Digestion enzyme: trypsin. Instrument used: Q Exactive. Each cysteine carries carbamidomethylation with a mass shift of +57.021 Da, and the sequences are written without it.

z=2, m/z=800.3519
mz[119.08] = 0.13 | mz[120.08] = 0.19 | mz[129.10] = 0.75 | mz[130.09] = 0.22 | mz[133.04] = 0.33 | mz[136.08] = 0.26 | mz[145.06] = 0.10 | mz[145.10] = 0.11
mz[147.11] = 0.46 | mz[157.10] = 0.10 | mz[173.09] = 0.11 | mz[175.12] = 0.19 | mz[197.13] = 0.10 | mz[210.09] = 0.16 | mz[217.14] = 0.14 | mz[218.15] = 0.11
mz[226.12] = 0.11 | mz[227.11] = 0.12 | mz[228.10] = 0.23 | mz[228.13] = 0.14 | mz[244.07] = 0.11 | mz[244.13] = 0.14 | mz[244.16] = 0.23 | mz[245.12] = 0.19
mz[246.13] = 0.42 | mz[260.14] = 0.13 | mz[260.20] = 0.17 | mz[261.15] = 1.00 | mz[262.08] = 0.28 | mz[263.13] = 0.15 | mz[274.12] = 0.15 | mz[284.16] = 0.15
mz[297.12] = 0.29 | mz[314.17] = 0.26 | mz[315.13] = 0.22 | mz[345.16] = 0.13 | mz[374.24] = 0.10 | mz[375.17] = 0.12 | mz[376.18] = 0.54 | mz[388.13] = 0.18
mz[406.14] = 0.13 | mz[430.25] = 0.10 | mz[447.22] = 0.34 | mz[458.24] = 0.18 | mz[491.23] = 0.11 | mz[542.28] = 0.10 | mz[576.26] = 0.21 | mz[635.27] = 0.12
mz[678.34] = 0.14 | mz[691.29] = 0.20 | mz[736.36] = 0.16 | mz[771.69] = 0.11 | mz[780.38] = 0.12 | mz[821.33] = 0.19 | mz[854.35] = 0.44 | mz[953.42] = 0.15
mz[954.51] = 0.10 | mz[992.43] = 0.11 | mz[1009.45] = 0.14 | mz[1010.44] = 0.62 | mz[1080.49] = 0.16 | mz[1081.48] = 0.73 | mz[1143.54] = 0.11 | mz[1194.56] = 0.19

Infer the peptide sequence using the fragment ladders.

A precursor at m/z 800.3519 with charge 2+ means a neutral mass of 1598.689 Da.

Stepping through the y ions from the C-terminus, beginning from water plus a proton (19.018):
y1 147.11: +128.09 = K
y2 261.15: +114.04 = N
y3 376.18: +115.03 = maybe D
y4 447.22: +71.04 = A
y5 576.26: +129.04 = E
y6 691.29: +115.03 = D
y7 854.35: +163.06 = Y
y8 953.42: +99.07 = V
y9 1010.44: +57.02 = G
y10 1081.48: +71.04 = A
y11 1194.56: +113.08 = L/I
Final y -> MH+: 405.14 = residues not identified by this step

Take a proton (1.007) as the start and read the b series from the N-terminus:
b2 145.06: +144.05 = perhaps G + S (order unknown)
b4 406.14: +261.08 = perhaps C(+57.02) + T, or M(+15.99) + N (order unknown)

Together the steps give <144.05><261.08>LAGVYDEA<115.03>NK, with each open stretch written as its mass. L stands for leucine or isoleucine, which have the same mass.

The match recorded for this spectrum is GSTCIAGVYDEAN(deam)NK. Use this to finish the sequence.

GS accounts for the 144.05 gap (calc. 144.053).
TC(cam) accounts for the 261.08 gap (calc. 261.078).
N(deam) accounts for the 115.03 gap (calc. 115.027).
Calculated mass 1598.688 Da; observed 1598.689 Da.

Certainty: probable
Fragment assignments:
129.10,y1-18
130.09,y1-17
133.04,Imm-C(cam)
136.08,Imm-Y
145.06,b2
147.11,y1
157.10,internal GV
228.10,b3-18
228.13,internal AGV
244.07,internal TC-18
244.13,y2-17
246.13,internal CI-28
261.15,y2
262.08,internal TC
274.12,internal CI
345.16,internal CIA
375.17,internal TCI
376.18,y3
388.13,b4-18
406.14,b4
447.22,y4
576.26,y5
691.29,y6
854.35,y7
953.42,y8
992.43,y9-18
1010.44,y9
1081.48,y10
1194.56,y11